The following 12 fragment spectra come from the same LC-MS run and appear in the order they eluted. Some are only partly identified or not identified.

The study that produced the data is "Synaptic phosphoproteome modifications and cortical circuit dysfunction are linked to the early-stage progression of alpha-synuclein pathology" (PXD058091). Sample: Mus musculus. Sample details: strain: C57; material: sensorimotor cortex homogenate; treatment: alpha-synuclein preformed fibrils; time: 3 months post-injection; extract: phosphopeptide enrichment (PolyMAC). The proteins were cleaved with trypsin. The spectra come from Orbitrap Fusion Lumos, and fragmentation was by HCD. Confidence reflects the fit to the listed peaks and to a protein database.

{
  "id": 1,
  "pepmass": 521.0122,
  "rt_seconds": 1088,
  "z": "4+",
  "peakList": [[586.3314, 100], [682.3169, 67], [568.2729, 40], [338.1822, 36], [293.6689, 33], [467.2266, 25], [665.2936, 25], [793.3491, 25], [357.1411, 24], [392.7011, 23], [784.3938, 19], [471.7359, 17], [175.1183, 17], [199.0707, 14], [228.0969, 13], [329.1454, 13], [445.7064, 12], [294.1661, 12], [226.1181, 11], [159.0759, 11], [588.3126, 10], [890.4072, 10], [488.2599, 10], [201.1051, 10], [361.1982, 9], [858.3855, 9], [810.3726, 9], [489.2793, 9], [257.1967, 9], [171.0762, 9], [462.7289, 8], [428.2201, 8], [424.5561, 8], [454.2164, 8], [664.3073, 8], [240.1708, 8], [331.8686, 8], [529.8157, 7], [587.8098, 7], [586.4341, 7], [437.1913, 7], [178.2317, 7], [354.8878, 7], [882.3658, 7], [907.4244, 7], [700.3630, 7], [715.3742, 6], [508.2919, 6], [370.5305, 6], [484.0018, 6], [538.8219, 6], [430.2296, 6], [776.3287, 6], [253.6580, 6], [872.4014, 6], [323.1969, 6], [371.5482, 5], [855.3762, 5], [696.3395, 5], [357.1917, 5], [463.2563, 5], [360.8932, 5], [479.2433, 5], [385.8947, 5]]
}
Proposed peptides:
1) KKPTS[+79.9663]PVKPMPQNTEYR, 0.85
2) KKPT[+79.9663]SPVKPMPQNTEYR, 0.10
Fragment ions (top candidate): 175.12: y(1), 240.17: b(2)-NH3, 257.20: b(2), 338.18: y(2), 424.56: b(11)+++, 445.71: y(7)-NH3++, 454.22: y(7)++, 467.23: y(3), 538.82: b(10)-H3PO4++, 568.27: y(4), 587.81: b(10)++, 588.31: b(10)++ M+1, 664.31: y(5)-H2O, 665.29: y(5)-NH3, 682.32: y(5), 700.36: b(12)++, 793.35: y(6)-NH3, 810.37: y(6), 890.41: y(7)-NH3, 907.42: y(7)

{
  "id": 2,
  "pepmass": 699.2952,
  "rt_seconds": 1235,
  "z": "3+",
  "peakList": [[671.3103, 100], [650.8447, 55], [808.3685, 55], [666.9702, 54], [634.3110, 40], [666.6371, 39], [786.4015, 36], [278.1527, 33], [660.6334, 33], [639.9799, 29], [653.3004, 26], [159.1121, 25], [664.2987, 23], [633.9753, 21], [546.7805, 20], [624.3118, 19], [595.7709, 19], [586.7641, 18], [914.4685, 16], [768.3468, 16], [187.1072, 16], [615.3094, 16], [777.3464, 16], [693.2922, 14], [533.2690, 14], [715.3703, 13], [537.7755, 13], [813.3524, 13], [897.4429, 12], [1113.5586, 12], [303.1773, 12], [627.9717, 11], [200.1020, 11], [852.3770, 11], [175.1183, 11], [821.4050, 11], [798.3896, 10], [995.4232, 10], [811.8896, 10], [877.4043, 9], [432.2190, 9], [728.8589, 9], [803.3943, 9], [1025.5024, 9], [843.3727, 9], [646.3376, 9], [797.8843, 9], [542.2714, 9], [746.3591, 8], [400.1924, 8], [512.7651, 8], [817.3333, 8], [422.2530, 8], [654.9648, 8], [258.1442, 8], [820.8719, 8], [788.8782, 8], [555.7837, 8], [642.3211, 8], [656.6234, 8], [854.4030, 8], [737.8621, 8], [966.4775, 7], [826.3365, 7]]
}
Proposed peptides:
1) ENRTST[+79.9663]PVRS[+79.9663]PGGSTMMK, 0.45
2) ENRTS[+79.9663]TPVRS[+79.9663]PGGSTMMK, 0.15
3) ENRT[+79.9663]STPVRS[+79.9663]PGGSTMMK, 0.10
4) ENRTST[+79.9663]PVRSPGGS[+79.9663]TMMK, 0.05
Fragment ions (top candidate): 278.15: y(2), 400.19: b(3), 595.77: b(10)-H3PO4++, 615.31: y(12)-H3PO4++, 664.30: y(12)++, 666.64: parent-H3PO4+++, 666.97: parent-H3PO4+++ M+1, 671.31: b(6)-H3PO4, 808.37: y(8)

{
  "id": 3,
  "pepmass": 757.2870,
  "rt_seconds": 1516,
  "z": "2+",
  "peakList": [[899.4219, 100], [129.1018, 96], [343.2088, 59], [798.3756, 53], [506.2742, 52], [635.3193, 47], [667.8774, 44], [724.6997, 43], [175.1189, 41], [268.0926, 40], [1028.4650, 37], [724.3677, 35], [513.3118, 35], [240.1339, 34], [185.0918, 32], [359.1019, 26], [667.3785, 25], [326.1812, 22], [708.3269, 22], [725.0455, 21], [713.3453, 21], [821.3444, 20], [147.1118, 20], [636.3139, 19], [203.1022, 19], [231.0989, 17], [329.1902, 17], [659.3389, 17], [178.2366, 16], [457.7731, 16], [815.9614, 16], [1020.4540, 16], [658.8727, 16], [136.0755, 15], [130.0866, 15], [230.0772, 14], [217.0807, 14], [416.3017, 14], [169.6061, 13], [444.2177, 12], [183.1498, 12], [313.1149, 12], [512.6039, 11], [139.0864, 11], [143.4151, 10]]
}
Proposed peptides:
1) AS[+79.9663]SC[+57.0215]ETYEYPAR, 0.70
2) ASS[+79.9663]C[+57.0215]ETYEYPAR, 0.25
Fragment ions (top candidate): 136.08: imm. Y, 175.12: y(1), 326.18: y(3)-NH3, 343.21: y(3), 506.27: y(4), 635.32: y(5), 798.38: y(6), 899.42: y(7), 1028.47: y(8)

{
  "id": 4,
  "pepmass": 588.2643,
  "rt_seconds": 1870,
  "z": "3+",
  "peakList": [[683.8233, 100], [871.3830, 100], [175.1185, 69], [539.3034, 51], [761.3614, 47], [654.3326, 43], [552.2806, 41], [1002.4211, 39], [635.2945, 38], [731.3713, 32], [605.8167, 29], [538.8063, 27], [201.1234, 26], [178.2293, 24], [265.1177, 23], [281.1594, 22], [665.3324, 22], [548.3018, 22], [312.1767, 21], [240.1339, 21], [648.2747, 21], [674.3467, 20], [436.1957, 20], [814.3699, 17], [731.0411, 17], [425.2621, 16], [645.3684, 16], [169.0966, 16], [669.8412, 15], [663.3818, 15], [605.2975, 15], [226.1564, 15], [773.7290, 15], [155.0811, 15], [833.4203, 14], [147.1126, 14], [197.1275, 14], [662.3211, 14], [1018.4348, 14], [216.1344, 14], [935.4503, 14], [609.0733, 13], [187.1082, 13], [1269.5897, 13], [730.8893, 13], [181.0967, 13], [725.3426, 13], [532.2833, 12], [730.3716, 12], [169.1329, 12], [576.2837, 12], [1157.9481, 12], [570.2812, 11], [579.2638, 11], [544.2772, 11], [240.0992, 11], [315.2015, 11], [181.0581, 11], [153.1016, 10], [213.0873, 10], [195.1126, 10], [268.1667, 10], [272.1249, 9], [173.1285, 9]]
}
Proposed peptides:
1) KST[+79.9663]PPGLMGC[+57.0215]DNIHR, 0.95
Fragment ions: 155.08: internal-PG, 175.12: y(1), 195.11: internal-PP, 216.13: b(2), 268.17: internal-PGL, 312.18: y(2), 425.26: y(3), 436.20: y(7)++, 539.30: y(4), 635.29: y(11)++, 648.27: b(6), 654.33: y(5), 663.38: b(7)-H3PO4, 683.82: y(12)++, 725.34: y(13)-H3PO4++, 761.36: b(7), 814.37: y(6), 871.38: y(7), 1002.42: y(8), 1269.59: y(11)

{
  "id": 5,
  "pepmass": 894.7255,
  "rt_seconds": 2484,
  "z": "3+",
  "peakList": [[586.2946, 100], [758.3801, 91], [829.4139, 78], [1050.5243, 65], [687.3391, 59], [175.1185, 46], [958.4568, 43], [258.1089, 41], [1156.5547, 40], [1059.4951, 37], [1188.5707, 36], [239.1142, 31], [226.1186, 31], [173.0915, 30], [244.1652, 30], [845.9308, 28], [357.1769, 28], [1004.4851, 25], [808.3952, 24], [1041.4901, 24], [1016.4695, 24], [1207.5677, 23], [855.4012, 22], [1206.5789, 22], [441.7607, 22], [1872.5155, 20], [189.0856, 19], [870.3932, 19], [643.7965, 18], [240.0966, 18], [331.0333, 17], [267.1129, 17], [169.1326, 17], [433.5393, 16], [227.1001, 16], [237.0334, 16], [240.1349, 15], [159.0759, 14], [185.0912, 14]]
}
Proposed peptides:
1) TSSVVEEHFQGSAS[+79.9663]PTEAATPAAGDR, 0.60
2) TSSVVEEHFQGS[+79.9663]ASPTEAATPAAGDR, 0.25
Fragment ions (top candidate): 159.08: internal-SA, 173.09: internal-AT, 175.12: y(1), 189.09: b(2), 240.13: internal-PAA, 258.11: b(3)-H2O, 357.18: b(4)-H2O, 586.29: y(6), 687.34: y(7), 758.38: y(8), 829.41: y(9), 958.46: y(10), 1016.47: b(9), 1041.49: y(11)-H2O, 1059.50: y(11), 1156.55: y(12)

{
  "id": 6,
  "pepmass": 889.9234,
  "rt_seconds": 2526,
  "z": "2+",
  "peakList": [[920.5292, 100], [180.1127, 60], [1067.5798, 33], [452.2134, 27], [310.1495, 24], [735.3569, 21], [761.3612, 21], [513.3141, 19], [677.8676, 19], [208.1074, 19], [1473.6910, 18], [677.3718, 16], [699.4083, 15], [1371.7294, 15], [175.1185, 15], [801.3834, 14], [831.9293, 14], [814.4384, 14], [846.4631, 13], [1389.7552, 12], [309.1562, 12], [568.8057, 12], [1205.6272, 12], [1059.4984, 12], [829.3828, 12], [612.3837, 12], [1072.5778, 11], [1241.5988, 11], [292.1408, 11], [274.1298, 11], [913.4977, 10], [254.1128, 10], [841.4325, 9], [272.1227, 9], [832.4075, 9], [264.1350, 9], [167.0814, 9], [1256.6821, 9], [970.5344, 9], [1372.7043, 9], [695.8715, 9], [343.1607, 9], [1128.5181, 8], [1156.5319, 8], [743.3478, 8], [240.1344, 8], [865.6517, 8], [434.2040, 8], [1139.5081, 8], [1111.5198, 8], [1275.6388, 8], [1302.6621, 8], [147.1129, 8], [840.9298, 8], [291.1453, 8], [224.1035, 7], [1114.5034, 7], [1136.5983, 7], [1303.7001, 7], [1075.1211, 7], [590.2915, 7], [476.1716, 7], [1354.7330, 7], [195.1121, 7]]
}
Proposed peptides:
1) TSTAPSS[+79.9663]PGVDSVPLQR, 0.98
Fragment ions: 175.12: y(1), 272.12: b(3)-H2O, 343.16: b(4)-H2O, 513.31: y(4), 568.81: y(11)-H3PO4++, 612.38: y(5), 699.41: y(6), 814.44: y(7), 840.93: parent-H3PO4++, 841.43: parent-H3PO4++ M+1, 913.50: y(8), 970.53: y(9), 1067.58: y(10), 1136.60: y(11)-H3PO4

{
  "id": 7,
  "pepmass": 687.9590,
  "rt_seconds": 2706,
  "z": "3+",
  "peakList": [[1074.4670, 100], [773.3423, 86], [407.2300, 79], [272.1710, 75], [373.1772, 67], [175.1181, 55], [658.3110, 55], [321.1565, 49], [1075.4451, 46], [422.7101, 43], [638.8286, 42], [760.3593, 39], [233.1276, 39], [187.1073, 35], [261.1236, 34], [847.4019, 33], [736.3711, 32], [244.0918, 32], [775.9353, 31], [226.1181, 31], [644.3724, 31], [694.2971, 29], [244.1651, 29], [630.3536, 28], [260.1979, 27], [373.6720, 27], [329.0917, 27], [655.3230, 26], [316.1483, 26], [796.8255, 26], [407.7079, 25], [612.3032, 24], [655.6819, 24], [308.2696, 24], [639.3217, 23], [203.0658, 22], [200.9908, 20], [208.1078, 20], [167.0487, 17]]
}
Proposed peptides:
1) QPGMGPGS[+79.9663]PVSDVDQEEPR, 0.90
Fragment ions: 175.12: y(1), 208.11: b(2)-H2O, 226.12: b(2), 272.17: y(2), 658.31: y(5), 694.30: b(8)-H3PO4, 773.34: y(6), 1074.47: y(9)

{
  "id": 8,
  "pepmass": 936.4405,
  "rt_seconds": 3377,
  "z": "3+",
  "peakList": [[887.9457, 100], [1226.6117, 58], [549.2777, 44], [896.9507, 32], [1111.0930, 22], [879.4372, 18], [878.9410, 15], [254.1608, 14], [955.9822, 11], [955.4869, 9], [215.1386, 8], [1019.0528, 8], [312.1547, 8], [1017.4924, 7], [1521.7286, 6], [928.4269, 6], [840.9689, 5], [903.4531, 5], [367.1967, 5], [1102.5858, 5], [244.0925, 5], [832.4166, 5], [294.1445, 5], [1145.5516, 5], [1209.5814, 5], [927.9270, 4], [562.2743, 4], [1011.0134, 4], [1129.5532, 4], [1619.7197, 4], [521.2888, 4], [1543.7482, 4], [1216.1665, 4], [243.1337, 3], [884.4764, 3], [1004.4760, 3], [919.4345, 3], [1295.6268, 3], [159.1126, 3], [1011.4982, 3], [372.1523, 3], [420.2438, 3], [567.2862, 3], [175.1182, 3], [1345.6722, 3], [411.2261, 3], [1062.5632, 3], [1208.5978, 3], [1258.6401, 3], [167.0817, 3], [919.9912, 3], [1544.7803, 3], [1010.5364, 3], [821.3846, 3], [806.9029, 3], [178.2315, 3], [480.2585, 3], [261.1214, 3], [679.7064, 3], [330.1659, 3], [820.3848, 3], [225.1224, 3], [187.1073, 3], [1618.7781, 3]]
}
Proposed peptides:
1) ELSVQDQPSLS[+79.9663]PTSLQNASSHTTTAK, 0.95
Fragment ions: 215.14: a(2), 225.12: b(2)-H2O, 243.13: b(2), 312.15: b(3)-H2O, 330.17: b(3), 411.23: b(4)-H2O, 420.24: y(4), 521.29: y(5), 806.90: y(16)-H3PO4++, 832.42: y(8), 903.45: y(9), 955.49: y(19)-H3PO4++, 955.98: y(19)-H3PO4++ M+1, 1004.48: y(19)++, 1017.49: y(10), 1145.55: y(11), 1258.64: y(12), 1345.67: y(13)

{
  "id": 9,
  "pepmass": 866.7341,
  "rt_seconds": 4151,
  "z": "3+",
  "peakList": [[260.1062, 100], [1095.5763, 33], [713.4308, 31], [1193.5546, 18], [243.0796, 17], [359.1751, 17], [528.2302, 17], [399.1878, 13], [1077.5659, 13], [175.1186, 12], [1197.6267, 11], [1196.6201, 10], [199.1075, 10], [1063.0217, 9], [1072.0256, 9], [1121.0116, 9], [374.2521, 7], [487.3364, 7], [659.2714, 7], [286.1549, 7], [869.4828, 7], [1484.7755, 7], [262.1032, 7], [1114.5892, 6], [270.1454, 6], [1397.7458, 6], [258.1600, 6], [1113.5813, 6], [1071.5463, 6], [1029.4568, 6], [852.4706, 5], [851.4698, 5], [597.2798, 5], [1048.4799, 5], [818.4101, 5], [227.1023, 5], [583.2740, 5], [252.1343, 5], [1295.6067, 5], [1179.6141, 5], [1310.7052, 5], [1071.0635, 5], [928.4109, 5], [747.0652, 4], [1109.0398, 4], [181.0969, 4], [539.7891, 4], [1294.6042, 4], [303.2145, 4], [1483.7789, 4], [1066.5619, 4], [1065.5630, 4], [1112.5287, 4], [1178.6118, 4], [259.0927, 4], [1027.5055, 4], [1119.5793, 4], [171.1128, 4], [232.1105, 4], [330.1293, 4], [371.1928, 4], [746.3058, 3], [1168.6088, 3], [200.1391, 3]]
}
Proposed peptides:
1) MQVPTAEEMSSLTPESS[+79.9663]PELAKR, 0.85
2) MQVPTAEEMSSLTPES[+79.9663]SPELAKR, 0.15
Fragment ions (top candidate): 171.11: internal-PT-CO, 175.12: y(1), 181.10: internal-PT-H2O, 199.11: internal-PT, 200.14: internal-AK, 227.10: internal-PE, 232.11: a(2), 243.08: b(2)-NH3, 252.13: internal-PTA-H2O, 259.09: internal-EE, 260.11: b(2), 270.15: internal-PTA, 303.21: y(2), 330.13: internal-AEE, 359.18: b(3), 374.25: y(3), 399.19: internal-PTAE, 487.34: y(4), 528.23: internal-PTAEE, 597.28: y(10)++, 659.27: internal-PTAEEM, 713.43: y(6), 869.48: y(8)-H3PO4, 1095.58: y(10)-H3PO4, 1193.55: y(10), 1196.62: y(11)-H3PO4, 1197.63: y(11)-H3PO4 M+1, 1294.60: y(11), 1295.61: y(11) M+1, 1483.78: y(14)-H3PO4, 1484.78: y(14)-H3PO4 M+1

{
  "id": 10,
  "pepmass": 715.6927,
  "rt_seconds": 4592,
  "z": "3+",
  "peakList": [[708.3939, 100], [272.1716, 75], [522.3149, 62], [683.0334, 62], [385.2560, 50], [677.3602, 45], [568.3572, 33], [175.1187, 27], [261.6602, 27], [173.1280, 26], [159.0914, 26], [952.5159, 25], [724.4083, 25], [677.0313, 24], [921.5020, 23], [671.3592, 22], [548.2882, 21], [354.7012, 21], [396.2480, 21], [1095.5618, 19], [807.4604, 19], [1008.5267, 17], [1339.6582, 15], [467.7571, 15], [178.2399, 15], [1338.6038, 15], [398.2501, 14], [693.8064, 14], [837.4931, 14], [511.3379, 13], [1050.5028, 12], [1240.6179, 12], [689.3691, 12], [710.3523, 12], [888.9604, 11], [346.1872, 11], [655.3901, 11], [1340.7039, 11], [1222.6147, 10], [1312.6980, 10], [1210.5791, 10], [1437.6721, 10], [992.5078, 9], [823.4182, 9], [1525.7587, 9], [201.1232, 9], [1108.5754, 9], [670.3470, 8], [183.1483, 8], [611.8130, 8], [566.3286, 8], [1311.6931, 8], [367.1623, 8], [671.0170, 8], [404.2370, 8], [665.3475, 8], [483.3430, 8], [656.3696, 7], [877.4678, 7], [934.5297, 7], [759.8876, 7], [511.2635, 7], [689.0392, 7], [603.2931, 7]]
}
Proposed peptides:
1) RLQLGSS[+79.9663]LDSSNVWHLPR, 0.95
2) RLQLGS[+79.9663]SLDSSNVWHLPR, 0.05
Fragment ions (top candidate): 159.09: imm. W, 175.12: y(1), 261.66: y(4)++, 272.17: y(2), 346.19: y(5)-NH3++, 354.70: y(5)++, 385.26: y(3), 398.25: b(3), 404.24: y(6)++, 483.34: a(4), 511.34: b(4), 522.31: y(4), 548.29: y(9)++, 568.36: b(5), 655.39: b(6), 670.35: b(13)-H3PO4++, 683.03: parent-H3PO4+++, 708.39: y(5), 724.41: b(7)-H3PO4, 807.46: y(6), 837.49: b(8)-H3PO4, 921.50: y(7), 952.52: b(9)-H3PO4, 1008.53: y(8), 1050.50: b(9), 1095.56: y(9), 1210.58: y(10), 1240.62: b(12)-H3PO4, 1338.60: b(12), 1437.67: b(13), 1525.76: b(14)-H3PO4

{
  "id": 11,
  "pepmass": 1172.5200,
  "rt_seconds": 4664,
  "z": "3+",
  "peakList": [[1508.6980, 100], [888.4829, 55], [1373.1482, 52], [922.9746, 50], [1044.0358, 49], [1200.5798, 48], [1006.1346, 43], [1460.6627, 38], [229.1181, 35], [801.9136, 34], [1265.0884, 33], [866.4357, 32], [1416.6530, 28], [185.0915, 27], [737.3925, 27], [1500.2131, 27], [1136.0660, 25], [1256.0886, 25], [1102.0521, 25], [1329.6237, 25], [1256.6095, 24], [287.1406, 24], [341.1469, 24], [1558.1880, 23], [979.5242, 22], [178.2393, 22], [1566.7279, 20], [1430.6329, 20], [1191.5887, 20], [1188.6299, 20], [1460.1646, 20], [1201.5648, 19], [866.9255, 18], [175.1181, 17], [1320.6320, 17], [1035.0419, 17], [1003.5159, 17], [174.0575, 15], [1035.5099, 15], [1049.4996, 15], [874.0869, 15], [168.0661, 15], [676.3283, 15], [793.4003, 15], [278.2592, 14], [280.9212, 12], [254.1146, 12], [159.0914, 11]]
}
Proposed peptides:
1) [+42.0106]-MLDPSSSEEES[+79.9663]DEILEEERGKDVLGSAASGAR, 0.99
Fragment ions: 174.06: b(1), 175.12: y(1), 185.09: internal-PS, 229.12: internal-LD, 287.14: b(2), 676.33: y(8), 737.39: y(15)++, 793.40: y(16)-NH3++, 801.91: y(16)++, 866.44: y(17)++, 888.48: y(10), 922.97: y(18)++, 979.52: y(19)++, 1003.52: y(11), 1035.04: y(20)-H2O++, 1035.51: y(20)-NH3++, 1044.04: y(20)++, 1136.07: y(22)-H3PO4++, 1188.63: y(13), 1200.58: y(23)-H3PO4++, 1265.09: y(24)-H3PO4++, 1329.62: y(25)-H3PO4++, 1373.15: y(26)-H3PO4++, 1416.65: y(27)-H3PO4++, 1460.16: y(28)-H3PO4++, 1460.66: y(28)-H3PO4++ M+1, 1508.70: y(29)-H3PO4++, 1558.19: b(29)-H3PO4++

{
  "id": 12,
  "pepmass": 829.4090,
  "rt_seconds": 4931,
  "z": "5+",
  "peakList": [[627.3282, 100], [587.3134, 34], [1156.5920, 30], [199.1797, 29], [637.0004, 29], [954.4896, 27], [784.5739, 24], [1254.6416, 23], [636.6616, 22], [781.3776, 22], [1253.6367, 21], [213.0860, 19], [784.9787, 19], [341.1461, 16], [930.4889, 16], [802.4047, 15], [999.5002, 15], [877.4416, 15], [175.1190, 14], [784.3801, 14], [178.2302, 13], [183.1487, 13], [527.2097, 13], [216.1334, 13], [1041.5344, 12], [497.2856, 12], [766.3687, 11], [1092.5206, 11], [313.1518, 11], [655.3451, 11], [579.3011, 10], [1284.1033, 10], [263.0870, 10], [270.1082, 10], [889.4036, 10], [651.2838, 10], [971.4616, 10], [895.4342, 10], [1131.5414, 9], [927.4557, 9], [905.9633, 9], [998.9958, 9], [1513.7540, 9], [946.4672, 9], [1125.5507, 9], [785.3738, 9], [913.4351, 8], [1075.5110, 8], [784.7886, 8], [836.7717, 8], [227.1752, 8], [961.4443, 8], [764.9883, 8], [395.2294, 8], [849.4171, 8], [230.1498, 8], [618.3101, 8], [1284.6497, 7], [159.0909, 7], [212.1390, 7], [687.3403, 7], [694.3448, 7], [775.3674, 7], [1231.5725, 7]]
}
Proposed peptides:
1) LLPDGAADGSFYLHS[+79.9663]PEGLSKPPLSPYPPEGASKPLSDR, 0.35
2) LLPDGAADGSFYLHSPEGLS[+79.9663]KPPLSPYPPEGASKPLSDR, 0.10
3) LLPDGAADGS[+79.9663]FYLHSPEGLSKPPLSPYPPEGASKPLSDR, 0.10
4) LLPDGAADGSFY[+79.9663]LHSPEGLSKPPLSPYPPEGASKPLSDR, 0.05
Fragment ions (top candidate): 175.12: y(1), 199.18: a(2), 227.18: b(2), 270.11: internal-PDG, 341.15: internal-PDGA, 395.23: internal-PPLS, 527.21: internal-PDGAAD, 587.31: y(5), 618.31: y(12)-H2O++, 627.33: y(12)++, 636.66: y(18)+++, 637.00: y(18)+++ M+1, 655.35: internal-PPLSPY, 905.96: y(17)++, 930.49: y(9), 954.49: y(18)++, 1041.53: y(10)-H2O, 1156.59: y(11), 1253.64: y(12), 1254.64: y(12) M+1, 1513.75: y(14)